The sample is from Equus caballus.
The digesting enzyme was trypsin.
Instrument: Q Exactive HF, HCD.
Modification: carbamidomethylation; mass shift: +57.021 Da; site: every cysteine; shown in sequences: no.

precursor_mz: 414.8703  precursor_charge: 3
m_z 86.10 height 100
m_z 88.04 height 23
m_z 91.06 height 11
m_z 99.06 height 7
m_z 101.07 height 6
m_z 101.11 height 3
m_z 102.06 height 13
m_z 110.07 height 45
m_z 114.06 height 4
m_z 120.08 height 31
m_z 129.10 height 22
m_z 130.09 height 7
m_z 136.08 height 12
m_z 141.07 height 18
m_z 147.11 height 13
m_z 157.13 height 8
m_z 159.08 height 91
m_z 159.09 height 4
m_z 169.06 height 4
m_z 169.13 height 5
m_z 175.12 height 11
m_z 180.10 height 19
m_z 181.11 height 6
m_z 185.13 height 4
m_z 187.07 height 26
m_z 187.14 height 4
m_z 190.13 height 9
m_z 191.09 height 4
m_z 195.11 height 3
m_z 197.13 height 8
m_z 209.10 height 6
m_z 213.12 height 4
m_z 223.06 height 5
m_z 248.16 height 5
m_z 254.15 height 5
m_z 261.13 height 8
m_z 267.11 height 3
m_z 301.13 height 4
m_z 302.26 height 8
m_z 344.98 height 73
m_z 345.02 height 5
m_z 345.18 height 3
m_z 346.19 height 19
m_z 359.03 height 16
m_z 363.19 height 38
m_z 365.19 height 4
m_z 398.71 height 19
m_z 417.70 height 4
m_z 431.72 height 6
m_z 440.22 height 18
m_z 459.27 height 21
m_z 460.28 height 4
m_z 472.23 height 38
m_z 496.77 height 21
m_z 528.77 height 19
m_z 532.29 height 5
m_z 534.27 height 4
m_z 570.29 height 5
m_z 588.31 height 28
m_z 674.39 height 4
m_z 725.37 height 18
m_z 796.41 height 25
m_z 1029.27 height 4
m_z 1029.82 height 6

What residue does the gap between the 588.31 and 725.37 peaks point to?
The observed gap, 137.06, agrees with the residue mass of histidine (H), 137.06.

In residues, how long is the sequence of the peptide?
Residue count: 11.

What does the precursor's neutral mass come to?
1241.589 Da, i.e. (m/z − 1.00728) × 3.

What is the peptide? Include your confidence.
1. DALM(ox)AHELGNR, 0.99

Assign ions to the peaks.
  175.12 y1
  346.19 y3
  459.27 y4
  588.31 y5
  725.37 y6
  363.19 y6++
  796.41 y7
  398.71 y7++
  472.23 y8++
  528.77 y9++
  187.07 b2
  440.22 y8-CH4SO++
  496.77 y9-CH4SO++
  169.06 b2-H2O
  88.04 a1
  159.08 a2
  157.13 internal-AL-CO
  181.11 internal-AH-CO
  185.13 internal-AL
  209.10 internal-AH
  261.13 internal-LM(ox)
  267.11 internal-HE
  86.10 immonium L/I
  102.06 immonium E
  110.07 immonium H

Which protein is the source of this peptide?
Delta-aminolevulinic acid dehydratase (ALAD, A0A9L0RDT1), residues 228 to 238.

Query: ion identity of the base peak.
The peak at m/z 86.10 belongs to immonium L/I, i.e. the immonium ion of leucine or isoleucine.